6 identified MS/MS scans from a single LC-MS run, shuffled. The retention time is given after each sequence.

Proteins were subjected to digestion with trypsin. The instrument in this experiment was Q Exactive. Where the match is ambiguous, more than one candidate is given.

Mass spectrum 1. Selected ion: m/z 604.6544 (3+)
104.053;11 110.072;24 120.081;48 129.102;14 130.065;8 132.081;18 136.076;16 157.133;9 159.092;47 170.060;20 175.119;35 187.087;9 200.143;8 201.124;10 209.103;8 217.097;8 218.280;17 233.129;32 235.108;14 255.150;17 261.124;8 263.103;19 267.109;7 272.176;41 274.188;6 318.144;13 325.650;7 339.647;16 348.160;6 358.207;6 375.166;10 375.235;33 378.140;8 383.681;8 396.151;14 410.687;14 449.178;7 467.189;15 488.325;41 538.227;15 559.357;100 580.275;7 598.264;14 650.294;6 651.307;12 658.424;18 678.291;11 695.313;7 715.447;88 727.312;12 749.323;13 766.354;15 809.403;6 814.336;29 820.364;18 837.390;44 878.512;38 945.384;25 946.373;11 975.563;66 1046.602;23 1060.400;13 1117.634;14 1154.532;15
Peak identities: imm H 110.072, imm Y 136.076, imm W 159.092, y1 175.119, TV internal 201.124, HA internal 209.103, PY-CO internal 233.129, PY internal 261.124, EH internal 267.109, a2 272.176, y2 274.188, PYG internal 318.144, b5++ 348.160, y3-NH3 358.207, y3 375.235, EEH-H2O internal 378.140, b6++ 383.681, EEH internal 396.151, EEHA internal 467.189, y4 488.325, y5 559.357, y6 658.424, b5 695.313, y7 715.447, b6 766.354, b7 837.390, y8 878.512, y9 975.563, y10 1046.602, y11 1117.634, b10 1154.532
Leading candidate: WIEEHAAPYGVALTVR 99%
Recorded at 36.7 min

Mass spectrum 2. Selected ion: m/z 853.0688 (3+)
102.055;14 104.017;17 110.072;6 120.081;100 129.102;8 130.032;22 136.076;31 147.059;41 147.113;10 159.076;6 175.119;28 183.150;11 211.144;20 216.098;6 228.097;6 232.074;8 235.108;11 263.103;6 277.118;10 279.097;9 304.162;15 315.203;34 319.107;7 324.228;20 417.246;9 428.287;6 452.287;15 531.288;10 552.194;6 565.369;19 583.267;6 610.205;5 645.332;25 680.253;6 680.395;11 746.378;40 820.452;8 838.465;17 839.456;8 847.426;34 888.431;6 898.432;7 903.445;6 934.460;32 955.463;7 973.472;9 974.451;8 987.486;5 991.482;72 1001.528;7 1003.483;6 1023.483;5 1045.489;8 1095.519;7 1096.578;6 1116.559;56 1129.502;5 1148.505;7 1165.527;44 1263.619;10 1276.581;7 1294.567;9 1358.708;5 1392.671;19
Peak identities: imm E 102.055, imm F 120.081, imm Y 136.076, GT internal 159.076, y1 175.119, a2 183.150, b2 211.144, TN internal 216.098, C[Propionamide]G internal 232.074, DF-CO internal 235.108, DF internal 263.103, FE internal 277.118, YD internal 279.097, y2 304.162, C[Propionamide]GS internal 319.107, b3 324.228, y3 417.246, PLLQ internal 452.287, y4 531.288, b5 565.369, y10++ 583.267, y5 645.332, b6 680.395, y6 746.378, b8-H2O 820.452, b8 838.465, y7 847.426, y8 934.460, y9-H2O 973.472, y9-NH3 974.451, y9 991.482, b9 1001.528, b10 1116.559, y10-NH3 1148.505, y10 1165.527, b11 1263.619, y11 1294.567, b12 1392.671
Leading candidate: IPLLQN[Deamidated]GTYDFEC[Propionamide]GSTTNNLER 98%
Recorded at 43.8 min

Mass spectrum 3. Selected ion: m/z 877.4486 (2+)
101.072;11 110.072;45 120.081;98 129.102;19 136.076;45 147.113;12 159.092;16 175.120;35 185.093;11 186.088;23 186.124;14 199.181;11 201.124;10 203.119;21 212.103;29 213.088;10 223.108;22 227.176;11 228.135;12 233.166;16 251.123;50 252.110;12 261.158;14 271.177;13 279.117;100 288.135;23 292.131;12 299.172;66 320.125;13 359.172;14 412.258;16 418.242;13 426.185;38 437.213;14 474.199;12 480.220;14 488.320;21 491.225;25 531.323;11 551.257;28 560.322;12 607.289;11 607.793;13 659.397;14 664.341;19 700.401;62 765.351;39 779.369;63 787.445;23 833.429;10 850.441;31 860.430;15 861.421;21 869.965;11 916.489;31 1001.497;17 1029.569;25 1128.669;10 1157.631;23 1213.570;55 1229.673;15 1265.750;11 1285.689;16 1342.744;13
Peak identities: imm Q 101.072, imm F 120.081, imm Y 136.076, y1 175.120, b3-H2O 288.135, y4 418.242, y5 531.323, y7 787.445, y8 916.489, y9 1029.569, y10 1157.631, y11 1285.689
Leading candidate: ASFYQQLEQQLAATR 99%
Recorded at 50.8 min

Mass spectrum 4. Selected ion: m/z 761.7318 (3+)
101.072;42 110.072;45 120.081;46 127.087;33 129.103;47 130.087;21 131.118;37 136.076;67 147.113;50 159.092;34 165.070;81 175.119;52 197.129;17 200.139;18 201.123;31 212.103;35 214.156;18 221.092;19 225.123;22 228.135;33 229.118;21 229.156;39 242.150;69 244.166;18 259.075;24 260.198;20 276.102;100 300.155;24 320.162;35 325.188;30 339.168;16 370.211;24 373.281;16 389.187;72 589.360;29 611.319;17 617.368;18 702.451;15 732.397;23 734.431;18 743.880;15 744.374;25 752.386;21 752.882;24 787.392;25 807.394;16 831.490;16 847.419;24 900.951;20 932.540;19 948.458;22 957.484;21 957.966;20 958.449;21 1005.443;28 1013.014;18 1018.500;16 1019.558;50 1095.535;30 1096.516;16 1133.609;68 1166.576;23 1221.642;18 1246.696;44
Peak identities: imm Q 101.072, imm H 110.072, imm F 120.081, y1 175.119, a2 214.156, b2-NH3 225.123, b2 242.150, AFT internal 320.162, b3 370.211, y5 617.368, y6 732.397, y14++ 787.392, y7 847.419, y16++ 900.951, y8 948.458, y17++ 957.484, y18-NH3++ 1013.014, y9 1095.535, y10 1166.576
Leading candidate: IQQINIVGNHAFTN[Deamidated]DELISR 98%
Recorded at 39.5 min

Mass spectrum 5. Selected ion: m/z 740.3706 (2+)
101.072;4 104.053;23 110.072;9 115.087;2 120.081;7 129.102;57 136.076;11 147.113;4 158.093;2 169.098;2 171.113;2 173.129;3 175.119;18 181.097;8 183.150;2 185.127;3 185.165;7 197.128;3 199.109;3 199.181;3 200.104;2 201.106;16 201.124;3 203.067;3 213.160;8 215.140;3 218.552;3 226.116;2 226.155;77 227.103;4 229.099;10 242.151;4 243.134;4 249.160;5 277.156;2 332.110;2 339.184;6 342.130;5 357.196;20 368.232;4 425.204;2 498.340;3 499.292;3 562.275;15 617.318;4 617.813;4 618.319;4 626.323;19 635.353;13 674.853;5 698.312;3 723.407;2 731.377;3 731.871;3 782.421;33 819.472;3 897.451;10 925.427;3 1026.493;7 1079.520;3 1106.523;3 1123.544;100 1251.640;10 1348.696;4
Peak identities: imm M 104.053, imm F 120.081, imm Y 136.076, y1-NH3 158.093, TV-CO internal 173.129, y1 175.119, PE-CO internal 199.109, a2 201.106, TV internal 201.124, PK internal 226.155, PE internal 227.103, b2 229.099, b3-H2O 339.184, PED internal 342.130, b3 357.196, y9++ 562.275, y10-H2O++ 617.318, y10-NH3++ 617.813, y10-NH3++ iso1 618.319, y10++ 626.323, y5 635.353, y11++ 674.853, b6 698.312, y6 782.421, y7 897.451, y8 1026.493, y9-NH3 1106.523, y9 1123.544, y10 1251.640, y11 1348.696
Leading candidate: MPKPEDFPYTVR 99%
Recorded at 31.6 min

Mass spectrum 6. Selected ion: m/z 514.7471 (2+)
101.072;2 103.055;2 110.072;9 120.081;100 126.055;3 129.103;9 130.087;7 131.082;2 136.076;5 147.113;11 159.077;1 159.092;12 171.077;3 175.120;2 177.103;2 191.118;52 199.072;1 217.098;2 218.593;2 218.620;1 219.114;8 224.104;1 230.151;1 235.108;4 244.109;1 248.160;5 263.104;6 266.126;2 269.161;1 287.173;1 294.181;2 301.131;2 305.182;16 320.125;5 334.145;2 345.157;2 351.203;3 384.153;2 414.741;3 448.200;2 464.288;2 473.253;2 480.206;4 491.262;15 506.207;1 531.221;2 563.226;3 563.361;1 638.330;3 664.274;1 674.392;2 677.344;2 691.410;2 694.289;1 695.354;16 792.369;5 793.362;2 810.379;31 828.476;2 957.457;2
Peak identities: imm F 120.081, y1-H2O 129.103, y1-NH3 130.087, GT-CO internal 131.082, y1 147.113, GT internal 159.077, imm W 159.092, a2 191.118, b2 219.114, y2-H2O 230.151, FD-CO internal 235.108, WG internal 244.109, y2 248.160, FD internal 263.104, y3-H2O 287.173, y3 305.182, FDG internal 320.125, WGT internal 345.157, GFWG internal 448.200, y4-H2O 473.253, y4 491.262, DGFW internal 506.207, y5 638.330, y6-H2O 677.344, y6 695.354, y7-H2O 792.369, y7 810.379, y8 957.457
Leading candidate: AFDGFWGTK 99%
Recorded at 40.1 min